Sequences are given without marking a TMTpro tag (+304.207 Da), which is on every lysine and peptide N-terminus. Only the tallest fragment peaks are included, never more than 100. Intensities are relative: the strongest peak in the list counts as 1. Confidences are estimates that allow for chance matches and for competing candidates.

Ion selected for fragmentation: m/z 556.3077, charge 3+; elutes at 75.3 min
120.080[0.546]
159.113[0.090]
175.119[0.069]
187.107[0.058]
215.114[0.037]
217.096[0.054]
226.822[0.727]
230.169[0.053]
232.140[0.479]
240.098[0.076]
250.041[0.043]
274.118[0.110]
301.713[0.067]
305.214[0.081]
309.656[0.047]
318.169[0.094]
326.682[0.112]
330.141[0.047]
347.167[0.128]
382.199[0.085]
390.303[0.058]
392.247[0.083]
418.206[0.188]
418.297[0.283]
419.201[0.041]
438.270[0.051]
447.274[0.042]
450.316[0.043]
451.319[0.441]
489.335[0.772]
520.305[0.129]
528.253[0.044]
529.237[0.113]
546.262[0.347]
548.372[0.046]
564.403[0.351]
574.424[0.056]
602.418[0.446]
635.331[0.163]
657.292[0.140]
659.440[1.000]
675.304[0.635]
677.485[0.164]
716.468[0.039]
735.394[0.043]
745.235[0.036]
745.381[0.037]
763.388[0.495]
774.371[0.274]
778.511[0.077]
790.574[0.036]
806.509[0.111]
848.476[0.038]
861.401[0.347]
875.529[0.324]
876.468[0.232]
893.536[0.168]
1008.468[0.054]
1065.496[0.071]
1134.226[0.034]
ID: LALGFSVEQADGR
ID confidence: very strong, 99%
Mods: only the fixed ones | Formula: C67[13C]7H120N18[15N]2O23 | Monoisotopic mass: 1665.9011 Da | Precursor mass error: +0.1 ppm | Cleavages seen: 12 of 12 | Measured neutral mass: 1665.901 Da | Residues whose order the peaks leave open: none
Peak labels: b4 = 659.440, b2 = 489.335, y6 = 675.304, imm. F = 120.080, y2 = 232.140, b3 = 602.418, y8 = 861.401, y5 = 546.262, b6-H2O = 875.529, b1 = 418.297, y7 = 774.371, y4 = 418.206, b6 = 893.536, y6-H2O = 657.292, y3 = 347.167, y5-NH3 = 529.237, b5 = 806.509, internal SV-CO = 159.113, tag ion = 305.214, a5 = 778.511, y10 = 1065.496, y1 = 175.119, internal SV = 187.107, a1 = 390.303, a3 = 574.424, y9 = 1008.468, y3-NH3 = 330.141, y5-H2O = 528.253, y2-NH3 = 215.114
Likely also present: SQDQLLLIK, charge 3, m/z 556.02; its peaks: y1 = 451.319, b2 = 520.305, y2 = 564.403, b3 = 635.331, y3 = 677.485, b4 = 763.388, y4 = 790.574, b5 = 876.468

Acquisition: Proteins were proteolysed with trypsin. The instrument in this experiment was Orbitrap Fusion Lumos.